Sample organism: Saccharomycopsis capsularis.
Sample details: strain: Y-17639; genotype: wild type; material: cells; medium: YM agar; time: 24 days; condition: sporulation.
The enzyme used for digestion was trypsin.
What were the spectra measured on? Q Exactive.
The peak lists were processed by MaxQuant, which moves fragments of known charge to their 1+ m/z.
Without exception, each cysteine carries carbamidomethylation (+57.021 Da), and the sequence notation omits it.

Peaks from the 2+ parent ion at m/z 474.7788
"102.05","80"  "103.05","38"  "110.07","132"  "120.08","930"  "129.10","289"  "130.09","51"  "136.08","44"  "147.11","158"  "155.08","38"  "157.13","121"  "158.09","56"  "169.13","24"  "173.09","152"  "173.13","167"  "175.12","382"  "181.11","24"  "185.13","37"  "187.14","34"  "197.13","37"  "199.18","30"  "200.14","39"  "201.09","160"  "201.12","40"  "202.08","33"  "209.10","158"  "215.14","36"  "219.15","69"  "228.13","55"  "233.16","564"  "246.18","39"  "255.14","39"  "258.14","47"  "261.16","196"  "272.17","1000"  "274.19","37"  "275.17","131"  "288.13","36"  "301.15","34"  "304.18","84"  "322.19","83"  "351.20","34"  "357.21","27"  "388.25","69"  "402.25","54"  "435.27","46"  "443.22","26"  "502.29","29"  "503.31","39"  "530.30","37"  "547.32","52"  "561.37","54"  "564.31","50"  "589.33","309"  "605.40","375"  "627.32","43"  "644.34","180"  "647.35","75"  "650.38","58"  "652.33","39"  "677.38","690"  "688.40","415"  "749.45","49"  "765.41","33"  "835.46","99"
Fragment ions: 147.11 [y1 +K]; 275.17 [y3 +GA]; 388.25 [y4 +L]; 502.29 [y5 +N]; 589.33 [y6 +S]; 688.40 [y7 +V]; 835.46 [y8 +F]; 261.16 [b2 +LF]; 129.10 [y1-H2O]; 130.09 [y1-NH3]; 200.14 [y2-H2O]; 201.12 [y2-NH3]; 258.14 [y3-NH3]; 233.16 [a2]; 301.15 [VSN internal]; 120.08 [imm(F)]
Interpretation: LFVSNLGAK
Estimated confidence: secure
Mods: none
Chemical formula: C44H73N11O12
Calculated mass: 947.5440 Da
Error: -1.0 ppm
Share of listed intensity explained: 40%
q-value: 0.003
Precursor neutral mass: 947.543 Da